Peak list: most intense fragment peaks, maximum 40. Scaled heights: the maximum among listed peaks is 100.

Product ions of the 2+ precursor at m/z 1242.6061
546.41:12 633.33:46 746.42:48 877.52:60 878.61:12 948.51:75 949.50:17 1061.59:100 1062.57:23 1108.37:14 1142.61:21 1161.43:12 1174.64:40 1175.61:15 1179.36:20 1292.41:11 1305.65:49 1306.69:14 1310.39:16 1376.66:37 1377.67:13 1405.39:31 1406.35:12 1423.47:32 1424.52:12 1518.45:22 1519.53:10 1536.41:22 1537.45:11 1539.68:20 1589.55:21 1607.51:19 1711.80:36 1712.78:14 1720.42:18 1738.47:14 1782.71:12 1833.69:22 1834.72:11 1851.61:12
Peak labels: {"546.41": "y(4)", "633.33": "y(5)", "746.42": "y(6)", "877.52": "y(7)", "878.61": "y(7) 13C", "948.51": "y(8)", "949.50": "y(8) 13C", "1061.59": "y(9)", "1062.57": "y(9) 13C", "1108.37": "b(11)", "1142.61": "y(21)(2+)", "1161.43": "b(12)-H2O", "1174.64": "y(10)", "1175.61": "y(10) 13C", "1179.36": "b(12)", "1292.41": "b(13)-H2O", "1305.65": "y(11)", "1306.69": "y(11) 13C", "1310.39": "b(13)", "1376.66": "y(12)", "1377.67": "y(12) 13C", "1423.47": "b(14)", "1424.52": "b(14) 13C", "1539.68": "y(13)", "1589.55": "b(16)-H2O", "1607.51": "b(16)", "1711.80": "y(15)", "1712.78": "y(15) 13C", "1782.71": "y(16)", "1833.69": "b(18)-H2O", "1834.72": "b(18)-H2O 13C"}
Candidate: TVLADDSAGDYAMILAMLSELER
Conf.: 99%
Chemical formula: C106H174N26O38S2; Calculated monoisotopic mass: 2483.1924 Da; Mass error: +2.1 ppm; Explained intensity: 85%; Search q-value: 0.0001; Observed mass: 2483.198 Da; Stretches of unproven order: T1-V2, L3-S7, G9-D10, E20-R23

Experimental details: Organisms in this study: Bathymodiolus thermophilus and Bathymodiolus azoricus. Conditions of this sample: material: gill tissue. Proteins were cut into peptides with trypsin. Fragment m/z values are accurate only to about 0.5.